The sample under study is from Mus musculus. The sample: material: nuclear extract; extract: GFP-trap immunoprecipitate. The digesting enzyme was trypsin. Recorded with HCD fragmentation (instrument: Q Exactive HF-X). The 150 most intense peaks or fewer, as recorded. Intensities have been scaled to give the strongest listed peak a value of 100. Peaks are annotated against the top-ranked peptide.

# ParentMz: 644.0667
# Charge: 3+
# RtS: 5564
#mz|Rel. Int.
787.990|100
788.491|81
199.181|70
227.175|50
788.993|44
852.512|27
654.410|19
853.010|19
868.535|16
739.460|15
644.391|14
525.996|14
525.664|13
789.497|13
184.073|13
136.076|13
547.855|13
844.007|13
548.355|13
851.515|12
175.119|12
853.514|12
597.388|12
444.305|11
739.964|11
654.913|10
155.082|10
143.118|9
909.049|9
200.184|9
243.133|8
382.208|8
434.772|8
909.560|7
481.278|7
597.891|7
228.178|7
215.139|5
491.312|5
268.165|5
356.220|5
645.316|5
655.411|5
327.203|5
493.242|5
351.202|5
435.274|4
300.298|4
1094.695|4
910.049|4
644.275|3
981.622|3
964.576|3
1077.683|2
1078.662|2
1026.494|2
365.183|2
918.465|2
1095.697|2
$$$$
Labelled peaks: 175.119 is y1+ | 444.305 is y3+ | 868.535 is y7+ | 434.772 is y7++ | 981.622 is y8+ | 491.312 is y8++ | 1094.695 is y9+ | 547.855 is y9++ | 597.388 is y10++ | 654.410 is y11++ | 739.460 is y13++ | 787.990 is y14++ | 525.664 is y14+++ | 852.512 is y15++ | 909.049 is y16++ | 227.175 is b2+ | 356.220 is b3+ | 851.515 is y7-NH3+ | 1077.683 is y9-NH3+ | 844.007 is y15-NH3++ | 199.181 is a2+ | 155.082 is PG internal | 215.139 is LE-CO internal | 243.133 is LE internal | 268.165 is PGL internal | 327.203 is LNV internal | 382.208 is PGLN internal | 481.278 is PGLNV internal | 200.184 is a2+ M+1 | 228.178 is b2+ M+1 | 435.274 is y7++ M+1 | 525.996 is y14+++ M+1 | 548.355 is y9++ M+1 | 597.891 is y10++ M+1 | 654.913 is y11++ M+1 | 655.411 is y11++ M+2 | 739.964 is y13++ M+1 | 788.491 is y14++ M+1 | 788.993 is y14++ M+2 | 789.497 is y14++ M+3 | 853.010 is y15++ M+1 | 853.514 is y15++ M+2 | 1095.697 is y9+ M+1
Best hit: ILEPGLNVLIPVLDRIR
Probability: 99%
PTMs: none; Molecular formula: C89H156N24O23; Theoretical neutral mass: 1929.1775 Da; Error: +0.4 ppm; Share of listed intensity explained: 89%; Bond coverage: 11 of 16; Precursor neutral mass: 1929.178 Da; Order not shown by the fragments: G5-L6, P11-D14, R15-I16